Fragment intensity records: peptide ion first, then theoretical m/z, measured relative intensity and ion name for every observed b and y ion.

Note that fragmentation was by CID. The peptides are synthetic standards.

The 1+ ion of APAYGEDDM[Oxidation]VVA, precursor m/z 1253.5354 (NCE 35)
589.2617 4 b6
704.2886 7 b7
819.3156 12 b8
851.3452 3 y8
966.3510 9 b9
1014.4084 11 y9
1065.4193 59 b10
1085.4456 4 y10
1164.4878 100 b11
1182.4983 3 y11

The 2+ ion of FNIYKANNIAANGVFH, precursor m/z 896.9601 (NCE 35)
262.1186 11 b2
303.1452 29 y2
375.2027 26 b3
402.2136 3 y3
459.2350 15 y4
471.7432 2 y9++
528.7647 1 y10++
538.2660 14 b4
564.2833 2 y11++
573.2780 28 y5
575.3062 3 b10++
610.8248 3 b11++
628.3307 18 y12++
644.3151 44 y6
666.3610 8 b5
696.3569 17 b13++
709.8624 33 y13++
715.3522 75 y7
737.3981 37 b6
745.8912 7 b14++
766.4044 20 y14++
819.4254 20 b15++
823.4259 12 y15++
828.4363 50 y8
851.4410 23 b7
942.4792 24 y9
965.4839 13 b8
1056.5221 51 y10
1078.5680 36 b9
1127.5592 100 y11
1149.6051 21 b10
1220.6422 18 b11
1255.6542 42 y12
1334.6852 15 b12
1391.7067 4 b13
1418.7175 22 y13
1490.7750 30 b14
1531.8016 2 y14
1637.8435 39 b15

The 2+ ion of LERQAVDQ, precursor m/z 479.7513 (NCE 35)
147.0764 12 y1
243.1339 5 b2
262.1034 65 y2
361.1718 9 y3
399.2350 7 b3
406.7167 8 b7++
432.2089 3 y4
527.2936 5 b4
560.2675 5 y5
598.3307 18 b5
697.3992 100 b6
716.3686 13 y6
812.4261 50 b7

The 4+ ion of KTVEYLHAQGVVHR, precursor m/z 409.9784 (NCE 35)
156.5926 8 y2++
175.1190 26 y1
206.1268 22 y3++
229.6341 8 b4++
230.1499 8 b2
255.6610 2 y4++
284.1717 3 y5++
301.8351 27 y8+++
311.1658 2 b5++
312.1779 61 y2
329.2183 3 b3
339.5298 11 y9+++
348.2010 4 y6++
357.5258 4 b9+++
367.7078 2 b6++
376.5330 4 b10+++
383.7196 26 y7++
393.8842 53 y10+++
411.2463 4 y3
436.2372 7 b7++
436.8984 6 y11+++
442.5786 1 b12+++
452.2490 42 y8++
458.2609 8 b4
469.9212 95 y12+++
471.7558 4 b8++
503.6038 41 y13+++
508.7910 19 y9++
510.3147 4 y4
535.7851 9 b9++
564.2958 100 b10++
567.3362 12 y5
590.3227 82 y10++
613.8300 28 b11++
621.3243 6 b5
654.8440 90 y11++
663.3643 6 b12++
695.3947 5 y6
704.3782 8 y12++
734.4083 5 b6
766.4318 4 y7

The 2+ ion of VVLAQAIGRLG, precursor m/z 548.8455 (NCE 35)
189.1234 4 y2
199.1441 2 b2
312.2282 2 b3
345.2245 4 y3
383.2653 2 b4
402.2459 16 y4
449.7771 4 y9++
454.7874 100 b9++
511.3239 40 b5
515.3300 8 y5
582.3610 5 b6
586.3671 6 y6
695.4450 9 b7
714.4257 6 y7
752.4665 3 b8
785.4628 4 y8
898.5469 6 y9
908.5676 22 b9